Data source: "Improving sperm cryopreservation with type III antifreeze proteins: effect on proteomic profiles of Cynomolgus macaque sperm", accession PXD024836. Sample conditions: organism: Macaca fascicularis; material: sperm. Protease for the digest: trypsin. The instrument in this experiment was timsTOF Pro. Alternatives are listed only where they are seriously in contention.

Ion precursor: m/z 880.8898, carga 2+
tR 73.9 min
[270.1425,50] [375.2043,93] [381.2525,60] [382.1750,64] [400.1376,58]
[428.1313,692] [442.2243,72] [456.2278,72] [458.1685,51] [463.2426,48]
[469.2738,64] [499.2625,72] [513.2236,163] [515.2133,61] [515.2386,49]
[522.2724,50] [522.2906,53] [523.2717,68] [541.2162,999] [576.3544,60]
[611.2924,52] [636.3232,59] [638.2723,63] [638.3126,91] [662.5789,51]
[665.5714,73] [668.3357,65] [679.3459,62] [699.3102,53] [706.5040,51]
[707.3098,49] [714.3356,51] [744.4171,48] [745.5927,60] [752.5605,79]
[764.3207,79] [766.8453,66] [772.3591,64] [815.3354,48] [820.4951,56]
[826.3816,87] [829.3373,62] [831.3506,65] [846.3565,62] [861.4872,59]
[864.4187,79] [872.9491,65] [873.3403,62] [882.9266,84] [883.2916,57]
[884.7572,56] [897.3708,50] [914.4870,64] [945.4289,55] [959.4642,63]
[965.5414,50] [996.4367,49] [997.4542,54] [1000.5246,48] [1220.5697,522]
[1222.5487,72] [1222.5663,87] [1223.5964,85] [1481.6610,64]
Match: C(pyrocam)FHIPC(cam)VVENFPMK (confidence 70%)
Neutral mass: 1759.765 Da
Ion assignments: 375.2043 is y3 +PMK; 522.2724 is y4 +F; 636.3232 is y5 +N; 864.4187 is y7 +VE; 1220.5697 is y10 +PC(cam)V; 428.1313 is b3 +C(pyrocam)FH; 541.2162 is b4 +I; 638.2723 is b5 +P; 897.3708 is b7 +C(cam)V; 996.4367 is b8 +V; 400.1376 is a3; 513.2236 is a4; 442.2243 is int VVEN; 456.2278 is int PC(cam)VV; 699.3102 is int PC(cam)VVEN